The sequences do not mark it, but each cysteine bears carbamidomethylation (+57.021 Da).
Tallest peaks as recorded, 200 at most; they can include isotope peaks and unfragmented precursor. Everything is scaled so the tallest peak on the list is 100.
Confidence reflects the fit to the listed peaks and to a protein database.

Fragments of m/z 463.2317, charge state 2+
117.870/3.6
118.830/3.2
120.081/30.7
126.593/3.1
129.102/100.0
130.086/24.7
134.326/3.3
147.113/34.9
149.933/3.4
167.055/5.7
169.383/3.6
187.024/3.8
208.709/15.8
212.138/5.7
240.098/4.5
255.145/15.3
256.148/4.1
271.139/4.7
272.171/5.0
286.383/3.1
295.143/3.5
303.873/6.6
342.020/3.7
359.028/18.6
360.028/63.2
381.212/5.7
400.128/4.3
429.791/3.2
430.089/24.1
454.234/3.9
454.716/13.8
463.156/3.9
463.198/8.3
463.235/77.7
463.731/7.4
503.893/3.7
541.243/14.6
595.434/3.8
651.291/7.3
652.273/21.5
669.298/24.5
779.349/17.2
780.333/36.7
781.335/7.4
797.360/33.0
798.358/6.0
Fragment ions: 147.113: y1 +K | 381.212: y3 +SF | 541.243: y4 +C | 669.298: y5 +Q | 797.360: y6 +Q | 779.349: b6 | 129.102: y1-H2O | 130.086: y1-NH3 | 651.291: y5-H2O | 652.273: y5-NH3 | 780.333: y6-NH3 | 454.716: precursor-NH3++ | 120.081: immonium F | 781.335: y6-NH3 isotope | 798.358: y6 isotope
Proposed peptide: KQQCSFK
Certainty: high
Mods: only the fixed ones; Chemical formula: C39H64N12O12S; Calculated monoisotopic mass: 924.4487 Da; Cleavages seen: 5 of 6; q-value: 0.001; Protein: Semaphorin-4B (SEMA4B, Q9NPR2); Location: 117-123; Species: Homo sapiens; Precursor neutral mass: 924.449 Da; Order not shown by the fragments: S5-F6

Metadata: Biological source: Homo sapiens. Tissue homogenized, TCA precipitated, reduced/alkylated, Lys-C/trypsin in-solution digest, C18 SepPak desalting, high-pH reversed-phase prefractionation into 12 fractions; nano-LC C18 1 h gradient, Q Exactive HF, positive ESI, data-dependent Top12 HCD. The proteins were cleaved with trypsin. The experiment used HCD for fragmentation.